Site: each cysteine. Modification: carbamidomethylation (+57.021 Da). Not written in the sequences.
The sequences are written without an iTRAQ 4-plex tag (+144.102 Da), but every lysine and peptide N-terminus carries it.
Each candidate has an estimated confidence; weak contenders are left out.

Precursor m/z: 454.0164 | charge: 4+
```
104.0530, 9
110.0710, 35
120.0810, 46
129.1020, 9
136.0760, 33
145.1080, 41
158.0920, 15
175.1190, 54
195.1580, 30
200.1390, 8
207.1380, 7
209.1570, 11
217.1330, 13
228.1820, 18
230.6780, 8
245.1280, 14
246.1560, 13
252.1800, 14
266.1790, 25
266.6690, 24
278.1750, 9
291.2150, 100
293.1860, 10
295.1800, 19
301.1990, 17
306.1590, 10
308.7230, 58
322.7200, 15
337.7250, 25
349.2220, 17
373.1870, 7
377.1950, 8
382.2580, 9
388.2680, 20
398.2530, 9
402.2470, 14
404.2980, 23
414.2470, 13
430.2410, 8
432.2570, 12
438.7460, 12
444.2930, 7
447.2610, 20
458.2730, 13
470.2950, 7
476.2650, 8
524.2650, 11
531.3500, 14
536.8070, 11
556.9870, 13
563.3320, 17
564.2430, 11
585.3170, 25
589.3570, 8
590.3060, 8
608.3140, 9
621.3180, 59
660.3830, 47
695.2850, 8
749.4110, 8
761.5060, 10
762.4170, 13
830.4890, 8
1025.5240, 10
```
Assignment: KNIFEKPFMAR
Posterior probability: 99%
PTMs: only the fixed ones | Share of listed intensity explained: 33% | Bonds covered: 9 of 10 | Taxon: Mus musculus | Order not shown by the fragments: F4-E5
Fragment matches: 621.3180 = y5 | 175.1190 = y1 | 120.0810 = imm F | 145.1080 = cleaved tag | 585.3170 = y8^2+ | 266.1790 = b2^2+ | 447.2610 = y6^2+ | 322.7200 = b3^2+ | 158.0920 = y1-NH3 | 531.3500 = b2 | 246.1560 = y2 | 438.7460 = y6-NH3^2+ | 209.1570 = b1^2+ | 524.2650 = y4 | 104.0530 = imm M | 398.2530 = b6^3+ | 377.1950 = y3

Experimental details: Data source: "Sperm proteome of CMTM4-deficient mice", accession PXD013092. Taxon: Mus musculus. Conditions of this sample: material: sperm; itraq mix: Cmtm4 knockout and wild type. Proteolytic enzyme: trypsin. Mass spectrometer: Q Exactive.